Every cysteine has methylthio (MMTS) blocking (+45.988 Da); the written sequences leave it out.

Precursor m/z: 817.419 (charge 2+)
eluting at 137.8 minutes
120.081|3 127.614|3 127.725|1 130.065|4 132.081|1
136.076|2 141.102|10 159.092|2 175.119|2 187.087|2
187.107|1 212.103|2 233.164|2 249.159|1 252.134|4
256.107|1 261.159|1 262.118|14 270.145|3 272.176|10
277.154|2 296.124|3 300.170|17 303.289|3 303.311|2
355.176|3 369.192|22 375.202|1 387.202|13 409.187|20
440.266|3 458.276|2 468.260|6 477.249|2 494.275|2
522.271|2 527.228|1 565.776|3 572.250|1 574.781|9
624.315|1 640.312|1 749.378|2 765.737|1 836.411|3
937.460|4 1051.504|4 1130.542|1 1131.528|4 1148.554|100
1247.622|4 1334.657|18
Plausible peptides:
* IWSVPNTSCVQVVR | 90%
Formula: C71H116N20O20S2
Monoisotopic mass: 1632.8116 Da
Cleavages seen: 8 of 13
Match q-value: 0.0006
Protein: Pre-mRNA-processing factor 19 (Prpf19, Q99KP6)
Protein's organism: Mus musculus
Measured neutral mass: 1632.823 Da
Order not fixed by the main ion series: I1-W2, C9-V13
Interpreted peaks:
| m/z | ion |
|---|---|
| 159.092 | Imm-W |
| 175.119 | y1 |
| 187.107 | int SV |
| 212.103 | int PN |
| 272.176 | a2 |
| 300.170 | b2 |
| 369.192 | b3-H2O |
| 387.202 | b3 |
| 468.260 | b4-H2O |
| 565.776 | y10-H2O^2 |
| 574.781 | y10^2 |
| 624.315 | y11^2 |
| 749.378 | y6 |
| 836.411 | y7 |
| 937.460 | y8 |
| 1051.504 | y9 |
| 1130.542 | y10-H2O |
| 1131.528 | y10-NH3 |
| 1148.554 | y10 |
| 1247.622 | y11 |
| 1334.657 | y12 |

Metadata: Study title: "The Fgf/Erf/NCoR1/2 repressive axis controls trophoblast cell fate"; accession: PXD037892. Sample origin: Mus musculus. The sample: strain: TSGFP trophoblast stem cell line; material: trophoblast stem cells; genotype: Tbl1x-3xFlag overexpression; treatment: PD0325901; dose: 3 µM; extract: anti-FLAG co-immunoprecipitation of nuclear extract, on-bead digest; method: Q Exactive HF. Digest: trypsin. MS/MS fragmentation: HCD.